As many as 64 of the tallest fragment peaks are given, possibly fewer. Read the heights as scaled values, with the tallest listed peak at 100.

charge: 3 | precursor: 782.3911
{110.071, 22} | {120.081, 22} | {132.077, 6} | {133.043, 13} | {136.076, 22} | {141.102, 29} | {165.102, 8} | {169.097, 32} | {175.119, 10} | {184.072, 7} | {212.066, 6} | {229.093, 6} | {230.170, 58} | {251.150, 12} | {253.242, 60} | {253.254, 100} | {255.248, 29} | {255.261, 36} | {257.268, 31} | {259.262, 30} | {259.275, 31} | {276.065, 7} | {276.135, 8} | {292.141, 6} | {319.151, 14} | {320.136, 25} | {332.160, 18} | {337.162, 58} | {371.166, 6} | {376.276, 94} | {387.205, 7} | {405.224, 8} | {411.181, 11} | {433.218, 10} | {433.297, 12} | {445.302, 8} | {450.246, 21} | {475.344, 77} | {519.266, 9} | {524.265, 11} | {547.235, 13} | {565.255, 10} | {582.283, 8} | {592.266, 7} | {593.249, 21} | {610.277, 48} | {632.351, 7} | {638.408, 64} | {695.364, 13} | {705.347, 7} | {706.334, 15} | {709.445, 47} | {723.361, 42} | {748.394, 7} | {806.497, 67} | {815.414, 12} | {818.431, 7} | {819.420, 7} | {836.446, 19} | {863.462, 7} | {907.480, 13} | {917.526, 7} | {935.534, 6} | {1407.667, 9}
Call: QAHLC(cam)ILANNC(cam)DEPAYVK(tmt) - confident
Modifications: carbamidomethylation on C5, carbamidomethylation on C11 and a TMT 6/10/11-plex tag on K18; Cleavages seen: 12 of 17; Taxon: Mytilus galloprovincialis; Residues the ladder does not order: Q1-H3, N9-D12
Matched peaks:
{110.071, 22} [immonium H] | {120.081, 22} [?] | {132.077, 6} [?] | {133.043, 13} [immonium C(cam)] | {136.076, 22} [immonium Y] | {141.102, 29} [int(PA-CO)] | {165.102, 8} [?] | {169.097, 32} [int(PA)] | {175.119, 10} [?] | {184.072, 7} [?] | {212.066, 6} [?] | {229.093, 6} [int(NN)] | {230.170, 58} [tag ion] | {251.150, 12} [int(HL)] | {253.242, 60} [?] | {253.254, 100} [?] | {255.248, 29} [?] | {255.261, 36} [?] | {257.268, 31} [?] | {259.262, 30} [?] | {259.275, 31} [?] | {276.065, 7} [int(C(cam)D)] | {276.135, 8} [?] | {292.141, 6} [?] | {319.151, 14} [b3-H2O] | {320.136, 25} [b3-NH3] | {332.160, 18} [int(PAY)] | {337.162, 58} [b3] | {371.166, 6} [?] | {376.276, 94} [y1] | {387.205, 7} [int(LC(cam)I)] | {405.224, 8} [?] | {411.181, 11} [int(HLC(cam))] | {433.218, 10} [b4-NH3] | {433.297, 12} [?] | {445.302, 8} [?] | {450.246, 21} [b4] | {475.344, 77} [y2] | {519.266, 9} [?] | {524.265, 11} [int(HLC(cam)I)] | {547.235, 13} [?] | {565.255, 10} [?] | {582.283, 8} [a5] | {592.266, 7} [b5-H2O] | {593.249, 21} [b5-NH3] | {610.277, 48} [b5] | {632.351, 7} [?] | {638.408, 64} [y3] | {695.364, 13} [a6] | {705.347, 7} [b6-H2O] | {706.334, 15} [b6-NH3] | {709.445, 47} [y4] | {723.361, 42} [b6] | {748.394, 7} [?] | {806.497, 67} [y5] | {815.414, 12} [?] | {818.431, 7} [b7-H2O] | {819.420, 7} [b7-NH3] | {836.446, 19} [b7] | {863.462, 7} [?] | {907.480, 13} [b8] | {917.526, 7} [y6-H2O] | {935.534, 6} [y6] | {1407.667, 9} [?]

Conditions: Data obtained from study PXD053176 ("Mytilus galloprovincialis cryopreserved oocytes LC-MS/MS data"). The sample under study is from Mytilus galloprovincialis. Recorded for this sample: material: oocytes; multiplexed conditions: seawater control, DMSO 1.5 M, ethylene glycol 1.5 M, each cryoprotectant with flash freezing or monitored slow freezing; fraction: 3. Proteolysis was carried out with trypsin. Data acquired on LTQ Orbitrap Elite.